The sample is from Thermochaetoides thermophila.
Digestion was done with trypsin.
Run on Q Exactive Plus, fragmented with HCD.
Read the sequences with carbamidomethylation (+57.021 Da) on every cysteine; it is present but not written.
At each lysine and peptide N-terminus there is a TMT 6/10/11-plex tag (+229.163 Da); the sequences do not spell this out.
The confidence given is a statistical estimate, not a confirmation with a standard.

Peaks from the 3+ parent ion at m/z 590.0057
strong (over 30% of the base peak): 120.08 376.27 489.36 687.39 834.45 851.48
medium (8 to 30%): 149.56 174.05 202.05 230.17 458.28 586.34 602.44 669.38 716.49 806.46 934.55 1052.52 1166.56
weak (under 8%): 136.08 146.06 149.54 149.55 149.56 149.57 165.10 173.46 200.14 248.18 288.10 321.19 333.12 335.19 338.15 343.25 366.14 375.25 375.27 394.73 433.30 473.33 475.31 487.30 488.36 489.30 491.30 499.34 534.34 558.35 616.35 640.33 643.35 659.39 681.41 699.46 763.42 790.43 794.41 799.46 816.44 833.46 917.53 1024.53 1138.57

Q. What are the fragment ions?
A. 120.08 is immonium F, 230.17 is cleaved tag, 333.12 is int W(diox)N, 338.15 is int FW(diox)-CO, 343.25 is b1+, 366.14 is int FW(diox), 376.27 is y1+, 458.28 is b2+, 489.36 is y2+, 558.35 is a3+, 586.34 is b3+, 602.44 is y3+, 659.39 is a4+, 669.38 is b4-H2O+, 687.39 is b4+, 699.46 is y4-NH3+, 716.49 is y4+, 806.46 is a5+, 816.44 is b5-H2O+, 834.45 is b5+, 917.53 is y5-NH3+, 934.55 is y5+, 1024.53 is a6+, 1052.52 is b6+, 1138.57 is a7+, 1166.56 is b7+

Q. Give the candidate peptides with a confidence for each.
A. LDQTFW(diox)NLLK (0.90)

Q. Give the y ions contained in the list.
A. y1, y2, y3, y4 and y5.

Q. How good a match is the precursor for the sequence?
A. m/z calculated: 590.0064. Resulting error: -1.1 ppm.

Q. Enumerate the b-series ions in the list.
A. b1, b2, b3, b4, b5, b6 and b7.

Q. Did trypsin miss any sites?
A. None present.